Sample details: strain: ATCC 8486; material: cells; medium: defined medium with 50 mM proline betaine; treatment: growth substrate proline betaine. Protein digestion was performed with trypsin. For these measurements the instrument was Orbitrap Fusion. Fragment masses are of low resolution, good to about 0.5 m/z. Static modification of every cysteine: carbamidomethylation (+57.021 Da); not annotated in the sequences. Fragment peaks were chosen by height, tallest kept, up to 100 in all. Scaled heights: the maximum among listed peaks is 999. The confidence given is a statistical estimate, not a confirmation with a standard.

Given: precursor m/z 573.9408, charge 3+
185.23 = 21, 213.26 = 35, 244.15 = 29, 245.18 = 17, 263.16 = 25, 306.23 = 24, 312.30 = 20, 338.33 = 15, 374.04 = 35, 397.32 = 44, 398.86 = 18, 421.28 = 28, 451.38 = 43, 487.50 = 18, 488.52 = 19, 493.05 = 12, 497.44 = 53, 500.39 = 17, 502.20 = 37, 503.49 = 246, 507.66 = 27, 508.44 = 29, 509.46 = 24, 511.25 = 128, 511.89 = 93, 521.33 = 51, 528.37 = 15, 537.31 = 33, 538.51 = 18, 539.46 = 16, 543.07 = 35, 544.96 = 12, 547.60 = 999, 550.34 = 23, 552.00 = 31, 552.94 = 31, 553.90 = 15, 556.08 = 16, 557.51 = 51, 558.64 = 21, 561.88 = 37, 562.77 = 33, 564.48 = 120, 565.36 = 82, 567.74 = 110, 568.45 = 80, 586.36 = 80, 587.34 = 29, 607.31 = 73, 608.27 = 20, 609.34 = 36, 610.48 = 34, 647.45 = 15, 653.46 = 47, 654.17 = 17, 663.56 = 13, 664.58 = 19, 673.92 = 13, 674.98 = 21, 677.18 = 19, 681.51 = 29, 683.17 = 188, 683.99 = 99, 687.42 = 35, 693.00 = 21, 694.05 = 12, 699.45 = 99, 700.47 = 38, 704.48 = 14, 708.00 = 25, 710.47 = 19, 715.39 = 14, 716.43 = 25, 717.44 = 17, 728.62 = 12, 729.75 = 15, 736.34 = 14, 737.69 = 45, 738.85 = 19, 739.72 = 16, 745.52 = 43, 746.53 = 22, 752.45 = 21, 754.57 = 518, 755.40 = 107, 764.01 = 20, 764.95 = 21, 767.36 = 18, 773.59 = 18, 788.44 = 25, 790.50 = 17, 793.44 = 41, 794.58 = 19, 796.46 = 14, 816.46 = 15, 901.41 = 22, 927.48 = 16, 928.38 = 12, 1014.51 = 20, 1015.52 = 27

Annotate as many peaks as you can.
y2+ (306.23) | y3+ (421.28) | y4+ (550.34) | y5+ (607.31) | y7+ (793.44) | y7++ (397.32) | y9++ (511.25) | y10++ (567.74) | y13++ (754.57) | b2+ (213.26) | b5+ (586.36) | b6+ (699.45) | b6-H2O+ (681.51) | a2+ (185.23) | b5+ isotope (587.34) | y5+ isotope (608.27) | b6+ isotope (700.47) | y7+ isotope (794.58)

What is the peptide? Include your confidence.
VIPFELPMGEGEDMR, near certain, 99%

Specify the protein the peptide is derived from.
Elongation factor G (fusA, A0AAC9QUZ2), residues 158 to 172 (not unique: other genes encoding it, 1).